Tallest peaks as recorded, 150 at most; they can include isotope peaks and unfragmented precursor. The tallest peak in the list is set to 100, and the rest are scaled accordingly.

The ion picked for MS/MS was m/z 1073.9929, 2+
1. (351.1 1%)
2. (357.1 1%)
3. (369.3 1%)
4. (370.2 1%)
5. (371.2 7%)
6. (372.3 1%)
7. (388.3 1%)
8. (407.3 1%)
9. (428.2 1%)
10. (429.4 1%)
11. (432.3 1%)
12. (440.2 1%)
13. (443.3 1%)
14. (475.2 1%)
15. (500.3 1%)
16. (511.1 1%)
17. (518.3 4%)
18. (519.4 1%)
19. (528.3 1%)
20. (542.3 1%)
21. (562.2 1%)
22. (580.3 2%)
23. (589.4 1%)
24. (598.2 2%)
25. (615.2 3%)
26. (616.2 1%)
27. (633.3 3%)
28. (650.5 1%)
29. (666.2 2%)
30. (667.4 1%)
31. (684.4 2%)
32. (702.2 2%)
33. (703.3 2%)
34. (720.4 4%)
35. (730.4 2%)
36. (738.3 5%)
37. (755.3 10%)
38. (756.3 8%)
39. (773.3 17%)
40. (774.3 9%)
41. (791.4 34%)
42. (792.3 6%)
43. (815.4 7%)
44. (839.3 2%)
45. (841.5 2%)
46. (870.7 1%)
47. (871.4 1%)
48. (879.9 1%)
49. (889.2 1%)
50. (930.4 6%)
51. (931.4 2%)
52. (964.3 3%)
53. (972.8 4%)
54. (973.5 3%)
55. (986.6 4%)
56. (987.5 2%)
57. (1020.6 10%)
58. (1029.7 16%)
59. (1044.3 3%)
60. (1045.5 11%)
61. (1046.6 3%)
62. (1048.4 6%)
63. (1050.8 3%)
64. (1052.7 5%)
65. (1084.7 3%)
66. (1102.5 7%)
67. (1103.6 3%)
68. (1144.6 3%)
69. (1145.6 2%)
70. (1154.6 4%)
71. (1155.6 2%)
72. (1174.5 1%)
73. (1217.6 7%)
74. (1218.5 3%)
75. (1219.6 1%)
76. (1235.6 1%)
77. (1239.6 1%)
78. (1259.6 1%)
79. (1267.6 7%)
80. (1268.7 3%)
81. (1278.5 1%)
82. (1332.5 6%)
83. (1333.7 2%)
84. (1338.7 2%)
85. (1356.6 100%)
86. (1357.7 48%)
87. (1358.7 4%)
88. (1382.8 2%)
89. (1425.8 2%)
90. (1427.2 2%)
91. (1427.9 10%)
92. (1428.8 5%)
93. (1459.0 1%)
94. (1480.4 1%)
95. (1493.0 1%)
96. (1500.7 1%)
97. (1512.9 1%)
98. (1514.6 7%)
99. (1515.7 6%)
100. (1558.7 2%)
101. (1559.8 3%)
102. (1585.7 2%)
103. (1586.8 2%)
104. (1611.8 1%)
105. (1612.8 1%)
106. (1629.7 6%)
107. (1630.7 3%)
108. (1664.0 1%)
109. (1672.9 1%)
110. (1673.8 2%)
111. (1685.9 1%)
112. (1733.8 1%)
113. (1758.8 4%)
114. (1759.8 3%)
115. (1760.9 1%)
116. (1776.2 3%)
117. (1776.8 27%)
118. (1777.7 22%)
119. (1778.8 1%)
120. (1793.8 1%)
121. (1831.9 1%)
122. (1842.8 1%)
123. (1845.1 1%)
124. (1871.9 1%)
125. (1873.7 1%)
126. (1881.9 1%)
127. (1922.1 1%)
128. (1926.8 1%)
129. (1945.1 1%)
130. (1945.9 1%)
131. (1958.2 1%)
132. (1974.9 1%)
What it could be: {"TDK(carb)SSASAPDVDDPEAFPALA": "75%", "(carb)-TDKSSASAPDVDDPEAFPALA": "10%", "other": "15%"}
Neutral mass: 2145.971 Da
Labelled peaks, taking the likeliest candidate: 518.3 = y5, 519.4 = y5 isotope, 615.2 = b6-H2O, 633.3 = b6, 720.4 = b7, 773.3 = b8-H2O, 791.4 = b8, 792.3 = b8 isotope, 815.4 = y8, 930.4 = y9, 931.4 = y9 isotope, 1020.6 = b20-H2O++, 1029.7 = b20++, 1045.5 = y10, 1046.6 = y10 isotope, 1102.5 = b11, 1103.6 = b11 isotope, 1144.6 = y11, 1145.6 = y11 isotope, 1217.6 = b12, 1218.5 = b12 isotope, 1332.5 = b13, 1333.7 = b13 isotope, 1338.7 = y13-H2O, 1356.6 = y13, 1357.7 = y13 isotope, 1427.9 = y14, 1428.8 = y14 isotope, 1514.6 = y15, 1515.7 = y15 isotope, 1558.7 = b15, 1585.7 = y16, 1586.8 = y16 isotope, 1629.7 = b16, 1630.7 = b16 isotope, 1758.8 = b17-H2O, 1776.8 = b17, 1777.7 = b17 isotope

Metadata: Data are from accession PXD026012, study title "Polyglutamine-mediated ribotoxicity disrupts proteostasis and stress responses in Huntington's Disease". Species in the dataset: Homo sapiens and Mus musculus. Experimental condition: method: CID, ion trap MS/MS peak list (MaxQuant). Enzymatic digestion was performed using trypsin. Low-resolution MS/MS; allow 0.5 m/z on fragment masses.